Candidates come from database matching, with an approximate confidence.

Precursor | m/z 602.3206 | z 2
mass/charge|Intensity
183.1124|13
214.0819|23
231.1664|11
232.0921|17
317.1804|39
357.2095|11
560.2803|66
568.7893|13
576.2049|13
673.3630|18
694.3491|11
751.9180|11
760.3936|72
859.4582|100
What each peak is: 859.4582 -> y8, 760.3936 -> y7, 560.2803 -> y5, 214.0819 -> b3-H2O, 673.3630 -> y6, 232.0921 -> b3
Top hit: SSGIVSLGVGD[Carbamidomethyl]R - less likely, 35%
Measured neutral mass: 1202.627 Da

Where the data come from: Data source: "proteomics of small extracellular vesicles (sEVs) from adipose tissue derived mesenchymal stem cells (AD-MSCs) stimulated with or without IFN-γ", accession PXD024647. In terms of species, the sample is from Homo sapiens. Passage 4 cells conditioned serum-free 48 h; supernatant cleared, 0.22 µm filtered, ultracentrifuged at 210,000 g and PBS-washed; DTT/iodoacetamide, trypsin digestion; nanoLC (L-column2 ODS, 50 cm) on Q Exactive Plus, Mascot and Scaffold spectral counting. Recorded for this sample: strain: adipose tissue-derived mesenchymal stem cells (passage 4); material: small extracellular vesicles from culture supernatant; treatment: none (control); medium: serum-free advanced DMEM with GlutaMAX; time: 48 h conditioning; extract: ultracentrifugation-enriched small extracellular vesicles, tryptic digest. Peptides were produced with trypsin as the protease.